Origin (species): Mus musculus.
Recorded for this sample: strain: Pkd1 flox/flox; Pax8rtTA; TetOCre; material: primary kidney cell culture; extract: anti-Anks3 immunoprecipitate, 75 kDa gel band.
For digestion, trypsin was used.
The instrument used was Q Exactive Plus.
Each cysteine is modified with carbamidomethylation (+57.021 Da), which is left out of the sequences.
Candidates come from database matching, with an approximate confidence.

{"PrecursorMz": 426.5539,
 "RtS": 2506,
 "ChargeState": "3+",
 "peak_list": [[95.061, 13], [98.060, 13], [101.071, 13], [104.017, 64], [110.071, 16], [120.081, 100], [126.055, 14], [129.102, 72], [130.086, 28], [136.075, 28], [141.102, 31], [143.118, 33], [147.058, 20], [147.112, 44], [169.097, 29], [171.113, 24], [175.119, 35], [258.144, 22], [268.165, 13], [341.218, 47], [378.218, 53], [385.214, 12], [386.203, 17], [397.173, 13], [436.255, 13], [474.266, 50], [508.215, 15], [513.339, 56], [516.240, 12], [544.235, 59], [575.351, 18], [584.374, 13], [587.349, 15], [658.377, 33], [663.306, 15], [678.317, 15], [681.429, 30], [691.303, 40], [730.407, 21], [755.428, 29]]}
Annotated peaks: 101.07 (Q immonium), 120.08 (F immonium), 129.10 (y1-H2O), 130.09 (y1-NH3), 147.11 (y1), 258.14 (y2-NH3), 386.20 (y3-NH3), 474.27 (y4), 516.24 (a4), 544.24 (b4), 587.35 (y5), 663.31 (a5), 691.30 (b5)
Hits:
- EREEFLAQQK (90%)
Formula: C55H88N16O19 | Theoretical neutral mass: 1276.6412 Da | Precursor error: -1.0 ppm | Backbone bonds with an ion: 4 of 9 | From protein: Intraflagellar transport protein 81 homolog (Ift81, O35594) | Position in protein: 217-226 | Residues whose order the peaks leave open: E1-E4, A7-Q9
Further peaks fit a co-eluting peptide: VAPAPAVVK (2+, m/z 426.27): 171.11 (b2), 268.17 (b3), 436.26 (b5), 513.34 (y5), 584.37 (y6), 681.43 (y7)